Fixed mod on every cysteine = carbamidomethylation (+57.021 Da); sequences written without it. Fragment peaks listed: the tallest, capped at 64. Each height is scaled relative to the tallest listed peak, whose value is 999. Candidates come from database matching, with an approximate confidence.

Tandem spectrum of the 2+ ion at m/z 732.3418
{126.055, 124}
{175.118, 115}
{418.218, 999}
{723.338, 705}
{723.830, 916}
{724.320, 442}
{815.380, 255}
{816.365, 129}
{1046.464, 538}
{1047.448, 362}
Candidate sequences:
* QNYSRPGQDWGR | 0.90
PTMs: none
Chemical formula: C62H90N22O20
Monoisotopic mass: 1462.6702 Da
Mass error: -0.8 ppm
Bond coverage: 3 of 11
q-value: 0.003
Source protein: Eukaryotic translation initiation factor 3 subunit C (NEZAVI_LOCUS14530, A0A9P0HSJ9)
Stretches of unproven order: Q1-R5, P6-D9, W10-G11
Peak annotations: y1 at 175.118, y3 at 418.218, y7 at 815.380, b9 at 1046.464, precursor-H2O^2 at 723.338, precursor-NH3^2 at 723.830

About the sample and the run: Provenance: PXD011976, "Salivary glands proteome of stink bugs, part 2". organism=Nezara viridula. Experimental condition: material: salivary glands; sex and stage: mature female; extract: soluble protein extract, trypsin digest. Digested with trypsin. Data were collected on Q Exactive Plus.